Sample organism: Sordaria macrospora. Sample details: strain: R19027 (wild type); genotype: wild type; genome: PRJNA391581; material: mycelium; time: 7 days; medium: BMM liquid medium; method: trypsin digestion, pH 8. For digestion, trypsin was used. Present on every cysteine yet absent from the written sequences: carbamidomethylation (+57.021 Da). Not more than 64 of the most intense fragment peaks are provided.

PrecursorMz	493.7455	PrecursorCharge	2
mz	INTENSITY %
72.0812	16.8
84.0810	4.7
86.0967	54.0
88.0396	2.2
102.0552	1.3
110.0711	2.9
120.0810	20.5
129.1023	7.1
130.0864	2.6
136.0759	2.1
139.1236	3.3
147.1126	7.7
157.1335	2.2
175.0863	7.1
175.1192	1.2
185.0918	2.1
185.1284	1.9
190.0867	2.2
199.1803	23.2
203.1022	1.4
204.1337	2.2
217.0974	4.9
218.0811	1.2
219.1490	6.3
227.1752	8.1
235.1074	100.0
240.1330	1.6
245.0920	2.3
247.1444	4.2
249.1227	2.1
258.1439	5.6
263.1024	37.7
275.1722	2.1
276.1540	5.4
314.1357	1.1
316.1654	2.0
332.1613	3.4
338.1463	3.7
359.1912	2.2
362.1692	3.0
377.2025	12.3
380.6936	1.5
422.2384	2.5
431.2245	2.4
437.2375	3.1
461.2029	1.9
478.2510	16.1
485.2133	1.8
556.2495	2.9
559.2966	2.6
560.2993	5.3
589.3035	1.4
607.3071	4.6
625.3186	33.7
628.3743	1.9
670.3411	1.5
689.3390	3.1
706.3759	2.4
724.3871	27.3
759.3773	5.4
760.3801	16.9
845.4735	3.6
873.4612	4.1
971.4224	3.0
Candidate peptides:
- DFVFTTEK | 0.99
Mods: none
Chemical formula: C46H67N9O15
Matched intensity: 63%
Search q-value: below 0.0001
Protein: Dienelactone hydrolase domain-containing protein (SMACR_09573, A0A8S8Z9P7)
Protein positions: 181-188
Organism: Sordaria macrospora
Observed mass: 985.476 Da
Stretches of unproven order: D1-F2
Ions assigned: 147.11 y1 | 276.15 y2 | 377.20 y3 | 478.25 y4 | 625.32 y5 | 724.39 y6 | 263.10 b2 | 362.17 b3 | 129.10 y1-H2O | 130.09 y1-NH3 | 258.14 y2-H2O | 359.19 y3-H2O | 607.31 y5-H2O | 706.38 y6-H2O | 245.09 b2-H2O | 88.04 a1 | 235.11 a2 | 185.09 internal TT-H2O | 203.10 internal TT | 219.15 internal FV-CO | 247.14 internal FV | 249.12 internal FT | 72.08 imm V | 84.08 imm K-NH3 | 102.06 imm E | 120.08 imm F